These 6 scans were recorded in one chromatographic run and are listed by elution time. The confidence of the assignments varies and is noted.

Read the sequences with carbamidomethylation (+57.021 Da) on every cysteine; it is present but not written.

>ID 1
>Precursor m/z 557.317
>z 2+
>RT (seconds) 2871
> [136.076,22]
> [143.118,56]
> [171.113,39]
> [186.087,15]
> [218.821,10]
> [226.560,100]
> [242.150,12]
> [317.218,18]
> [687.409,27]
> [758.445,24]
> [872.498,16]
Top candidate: GLANAGAIEGLK 90%
PTMs: none
Chemical formula: C48H84N14O16
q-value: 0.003
Protein: Carbohydrate ABC transporter substrate-binding protein, CUT1 family (SAMN02745226_01831, A0A1M7TCI3)
Protein's organism: Fervidobacterium gondwanense
Ion assignments:
- a2, 143.118
- b2, 171.113
- y7, 687.409
- y8, 758.445
- y3, 317.218
- y9, 872.498
- int AN, 186.087
- b3, 242.150

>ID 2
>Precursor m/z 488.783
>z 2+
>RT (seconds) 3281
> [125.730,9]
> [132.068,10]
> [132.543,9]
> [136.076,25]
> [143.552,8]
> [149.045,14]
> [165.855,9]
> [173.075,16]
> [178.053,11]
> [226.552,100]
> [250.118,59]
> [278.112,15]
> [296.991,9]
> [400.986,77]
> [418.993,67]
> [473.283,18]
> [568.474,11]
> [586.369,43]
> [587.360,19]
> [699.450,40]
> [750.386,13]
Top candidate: NYILALNR 80%
Ion assignments:
- a2, 250.118
- y5, 586.369
- y6, 699.450
- immonium Y, 136.076
- y4, 473.283
- b2, 278.112

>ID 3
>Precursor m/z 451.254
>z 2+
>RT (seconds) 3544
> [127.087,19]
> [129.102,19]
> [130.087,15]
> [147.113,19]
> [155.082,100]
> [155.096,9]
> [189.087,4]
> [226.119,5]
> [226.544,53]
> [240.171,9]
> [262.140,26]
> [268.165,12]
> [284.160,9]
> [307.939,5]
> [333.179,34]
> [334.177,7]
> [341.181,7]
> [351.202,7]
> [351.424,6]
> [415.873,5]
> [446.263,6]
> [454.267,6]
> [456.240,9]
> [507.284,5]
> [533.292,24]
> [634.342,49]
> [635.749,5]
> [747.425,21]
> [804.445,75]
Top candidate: PGITSIADK 99%
PTMs: none
Chemical formula: C39H68N10O14
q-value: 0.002
Protein: Phosphoglycerate kinase (pgk, A0A1M7T5Y9)
Protein's organism: Fervidobacterium gondwanense
Ion assignments:
- b2, 155.082
- y8, 804.445
- y6, 634.342
- y3, 333.179
- y2, 262.140
- y5, 533.292
- y7, 747.425
- y1-H2O, 129.102
- y1, 147.113
- a2, 127.087
- y1-NH3, 130.087
- b3, 268.165
- b5, 456.240
- a3, 240.171
- b4-H2O, 351.202
- y4, 446.263
- int TS, 189.087

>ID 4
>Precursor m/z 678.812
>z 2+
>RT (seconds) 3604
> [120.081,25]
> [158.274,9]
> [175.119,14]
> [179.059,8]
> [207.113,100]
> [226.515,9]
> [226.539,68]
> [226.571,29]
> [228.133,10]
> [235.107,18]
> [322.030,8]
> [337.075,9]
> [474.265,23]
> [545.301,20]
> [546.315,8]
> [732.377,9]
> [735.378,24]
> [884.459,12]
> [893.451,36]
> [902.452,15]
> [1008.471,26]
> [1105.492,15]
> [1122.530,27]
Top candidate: SFNDGTW(+3.99)AGIER 90%
PTMs: oxidation to kynurenine on W7
Chemical formula: C58H85N17O21
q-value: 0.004
Protein: Nucleoside-binding protein (SAMN02745226_00224, A0A1M7RVM2)
Protein's organism: Fervidobacterium gondwanense
Ion assignments:
- a2, 207.113
- y8, 893.451
- y10, 1122.530
- y9, 1008.471
- immonium F, 120.081
- y6, 735.378
- y4, 474.265
- y5, 545.301
- b2, 235.107
- y10-NH3, 1105.492
- y1, 175.119

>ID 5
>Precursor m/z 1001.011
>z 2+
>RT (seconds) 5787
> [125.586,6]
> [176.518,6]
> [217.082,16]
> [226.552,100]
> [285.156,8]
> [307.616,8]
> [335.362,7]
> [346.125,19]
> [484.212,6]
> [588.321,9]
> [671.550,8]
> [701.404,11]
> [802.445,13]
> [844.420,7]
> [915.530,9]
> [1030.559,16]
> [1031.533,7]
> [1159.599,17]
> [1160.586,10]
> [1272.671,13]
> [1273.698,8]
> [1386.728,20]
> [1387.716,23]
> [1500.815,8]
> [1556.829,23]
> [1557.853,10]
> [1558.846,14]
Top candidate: SEEVGINLEDLTLQDLGR 99%
PTMs: none
Chemical formula: C84H141N23O33
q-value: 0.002
Protein: Chaperonin GroEL (groEL, A0A1M7RV09)
Protein's organism: Fervidobacterium gondwanense
Ion assignments:
- y14, 1556.829
- y12, 1386.728
- b3, 346.125
- y10, 1159.599
- y9, 1030.559
- b2, 217.082
- y11, 1272.671
- y7, 802.445
- y6, 701.404
- y8, 915.530
- y5, 588.321
- int GIN, 285.156
- b5-H2O, 484.212

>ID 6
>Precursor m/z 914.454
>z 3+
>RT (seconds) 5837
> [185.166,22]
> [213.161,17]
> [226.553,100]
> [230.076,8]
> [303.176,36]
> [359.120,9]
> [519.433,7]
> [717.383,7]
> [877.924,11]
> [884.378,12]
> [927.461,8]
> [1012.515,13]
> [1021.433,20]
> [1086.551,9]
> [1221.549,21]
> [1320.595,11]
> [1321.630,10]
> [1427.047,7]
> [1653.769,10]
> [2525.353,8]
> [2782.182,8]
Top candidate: VLNDEFGIVTGYLVTVHSYTN(+0.98)DQR 75%
Ion assignments:
- y2, 303.176
- a2, 185.166
- y10, 1221.549
- y8, 1021.433
- b2, 213.161
- y18²⁺, 1012.515
- y7, 884.378
- y15²⁺, 877.924
- y11, 1320.595
- y23²⁺, 1321.630
- y14, 1653.769
- int NDE, 359.120
- int ND, 230.076
- y16²⁺, 927.461

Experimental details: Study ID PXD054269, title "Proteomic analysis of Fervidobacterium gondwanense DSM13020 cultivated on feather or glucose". Sample organism: Fervidobacterium gondwanense DSM 13020. The study asks which enzymes thermophilic Fervidobacterium strains use to degrade feather keratin, comparing cells grown on chicken feather or glucose as sole carbon source. This dataset covers the non-keratinolytic strain F. gondwanense DSM 13020, used as a negative control, with both cellular proteome and exoproteome analysed by label-free shotgun proteomics. Experimental condition: strain: DSM 13020; genome: CP126501. Digestion: trypsin. Mass spectrometer: Orbitrap Exploris 480.